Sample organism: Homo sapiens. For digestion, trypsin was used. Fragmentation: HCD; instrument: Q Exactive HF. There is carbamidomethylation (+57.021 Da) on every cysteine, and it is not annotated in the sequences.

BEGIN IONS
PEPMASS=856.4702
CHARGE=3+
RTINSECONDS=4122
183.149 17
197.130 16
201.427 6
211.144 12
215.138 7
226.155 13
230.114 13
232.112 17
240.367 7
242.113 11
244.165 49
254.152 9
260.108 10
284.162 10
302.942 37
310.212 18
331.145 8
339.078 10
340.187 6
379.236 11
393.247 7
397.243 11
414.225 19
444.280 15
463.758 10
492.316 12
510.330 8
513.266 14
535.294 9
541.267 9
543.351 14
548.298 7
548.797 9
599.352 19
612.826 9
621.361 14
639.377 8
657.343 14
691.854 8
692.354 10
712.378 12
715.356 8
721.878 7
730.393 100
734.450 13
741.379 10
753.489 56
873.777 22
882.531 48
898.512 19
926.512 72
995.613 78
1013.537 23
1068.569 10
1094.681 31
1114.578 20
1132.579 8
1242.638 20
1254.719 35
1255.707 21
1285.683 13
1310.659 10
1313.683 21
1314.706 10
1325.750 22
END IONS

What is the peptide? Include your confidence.
1. LSREIMPVSTQACVIEPIVSIPK (high)

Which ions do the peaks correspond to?
b6 = 730.393; y9 = 995.613; b8 = 926.512; y7 = 753.489; y2 = 244.165; y8 = 882.531; y11 = 1254.719; y10 = 1094.681; b9 = 1013.537; y12 = 1325.750; b12 = 1313.683; b10 = 1114.578; b11 = 1242.638; b7(2+) = 414.225; a8 = 898.512; b5 = 599.352; PIV internal = 310.212; PI-CO internal = 183.149; CV-CO internal = 232.112; PV internal = 197.130; y4 = 444.280; b12(2+) = 657.343; y5 = 543.351; PVSTQ internal = 513.266; y2-H2O = 226.155; TQ internal = 230.114; PI internal = 211.144; b6-H2O = 712.378; PIVS internal = 397.243; CV internal = 260.108; PVS internal = 284.162; b8(2+) = 463.758; b10-H2O(2+) = 548.797; b11-H2O(2+) = 612.826; ACV internal = 331.145; PIVSI internal = 510.330; IEP internal = 340.187